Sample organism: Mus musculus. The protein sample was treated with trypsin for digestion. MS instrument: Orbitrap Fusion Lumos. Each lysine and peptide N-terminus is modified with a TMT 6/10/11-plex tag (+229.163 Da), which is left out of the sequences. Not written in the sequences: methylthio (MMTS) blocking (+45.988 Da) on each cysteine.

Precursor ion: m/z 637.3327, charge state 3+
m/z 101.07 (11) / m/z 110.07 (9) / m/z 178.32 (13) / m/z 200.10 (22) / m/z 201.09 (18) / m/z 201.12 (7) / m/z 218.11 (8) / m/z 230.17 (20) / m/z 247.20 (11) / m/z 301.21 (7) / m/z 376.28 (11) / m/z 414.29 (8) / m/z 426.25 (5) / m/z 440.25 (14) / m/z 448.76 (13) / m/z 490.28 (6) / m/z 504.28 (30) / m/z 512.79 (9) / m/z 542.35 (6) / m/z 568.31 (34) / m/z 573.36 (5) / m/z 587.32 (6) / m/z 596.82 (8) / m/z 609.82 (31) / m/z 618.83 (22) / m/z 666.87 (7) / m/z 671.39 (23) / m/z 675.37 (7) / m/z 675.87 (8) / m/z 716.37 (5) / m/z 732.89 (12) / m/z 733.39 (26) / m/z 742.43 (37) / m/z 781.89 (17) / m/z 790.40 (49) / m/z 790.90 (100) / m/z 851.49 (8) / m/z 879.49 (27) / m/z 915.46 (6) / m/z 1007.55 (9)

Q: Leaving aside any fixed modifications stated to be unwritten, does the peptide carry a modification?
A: No, nothing to report.

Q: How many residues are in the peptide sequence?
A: A total of 15 residues.

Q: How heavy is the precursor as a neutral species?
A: (m/z − 1.00728) × 3 = 1908.976 Da.

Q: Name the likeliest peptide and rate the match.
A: ALQEAHQQTLDDLQA
Estimated confidence: 99%

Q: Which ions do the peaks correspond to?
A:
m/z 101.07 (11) imm Q / m/z 110.07 (9) imm H / m/z 178.32 (13) none / m/z 200.10 (22) y2-H2O / m/z 201.09 (18) y2-NH3 / m/z 201.12 (7) none / m/z 218.11 (8) y2 / m/z 230.17 (20) tag ion / m/z 247.20 (11) none / m/z 301.21 (7) b1 / m/z 376.28 (11) none / m/z 414.29 (8) b2 / m/z 426.25 (5) none / m/z 440.25 (14) b6++ / m/z 448.76 (13) none / m/z 490.28 (6) none / m/z 504.28 (30) b7++ / m/z 512.79 (9) none / m/z 542.35 (6) b3 / m/z 568.31 (34) b8++ / m/z 573.36 (5) none / m/z 587.32 (6) none / m/z 596.82 (8) none / m/z 609.82 (31) b9-H2O++ / m/z 618.83 (22) b9++ / m/z 666.87 (7) none / m/z 671.39 (23) b4 / m/z 675.37 (7) b10++ / m/z 675.87 (8) b10++ isotope / m/z 716.37 (5) none / m/z 732.89 (12) b11++ / m/z 733.39 (26) none / m/z 742.43 (37) b5 / m/z 781.89 (17) b12-NH3++ / m/z 790.40 (49) b12++ / m/z 790.90 (100) none / m/z 851.49 (8) a6 / m/z 879.49 (27) b6 / m/z 915.46 (6) none / m/z 1007.55 (9) b7